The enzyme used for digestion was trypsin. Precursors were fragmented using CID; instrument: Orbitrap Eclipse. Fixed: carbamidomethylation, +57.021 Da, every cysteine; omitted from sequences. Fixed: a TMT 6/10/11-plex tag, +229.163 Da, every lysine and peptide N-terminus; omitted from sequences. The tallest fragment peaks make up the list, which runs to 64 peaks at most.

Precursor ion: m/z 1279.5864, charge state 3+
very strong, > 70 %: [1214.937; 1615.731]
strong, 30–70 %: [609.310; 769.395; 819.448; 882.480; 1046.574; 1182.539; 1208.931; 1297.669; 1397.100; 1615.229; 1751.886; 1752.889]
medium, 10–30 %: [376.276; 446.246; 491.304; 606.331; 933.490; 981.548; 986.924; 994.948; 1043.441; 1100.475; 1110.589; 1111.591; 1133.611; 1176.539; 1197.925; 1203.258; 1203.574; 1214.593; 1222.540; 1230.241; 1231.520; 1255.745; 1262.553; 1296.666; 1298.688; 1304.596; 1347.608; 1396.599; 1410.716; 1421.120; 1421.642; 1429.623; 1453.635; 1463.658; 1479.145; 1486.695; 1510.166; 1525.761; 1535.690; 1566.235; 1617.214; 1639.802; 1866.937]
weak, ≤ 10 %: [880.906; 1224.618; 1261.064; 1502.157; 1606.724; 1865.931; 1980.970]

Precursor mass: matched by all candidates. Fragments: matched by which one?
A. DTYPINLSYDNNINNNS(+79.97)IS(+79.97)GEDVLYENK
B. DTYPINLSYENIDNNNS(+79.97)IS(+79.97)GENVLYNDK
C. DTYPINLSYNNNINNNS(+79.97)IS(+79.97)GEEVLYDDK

Option: C; peptide: DTYPINLSYNNNINNNS(+79.97)IS(+79.97)GEEVLYDDK. The b and y ion matches total 13 for A, 9 for B and 19 for C.

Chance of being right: 99%
Fragment ions: 376.276 -> y1+ | 491.304 -> y2+ | 606.331 -> y3+ | 769.395 -> y4+ | 882.480 -> y5+ | 981.548 -> y6+ | 1110.589 -> y7+ | 1463.658 -> y10+ | 1043.441 -> y15++ | 446.246 -> b2+ | 609.310 -> b3+ | 819.448 -> b5+ | 933.490 -> b6+ | 1046.574 -> b7+ | 1133.611 -> b8+ | 1296.666 -> b9+ | 1410.716 -> b10+ | 1751.886 -> b13+ | 1865.931 -> b14+ | 1111.591 -> y7+ M+1 | 1752.889 -> b13+ M+1 | 1866.937 -> b14+ M+1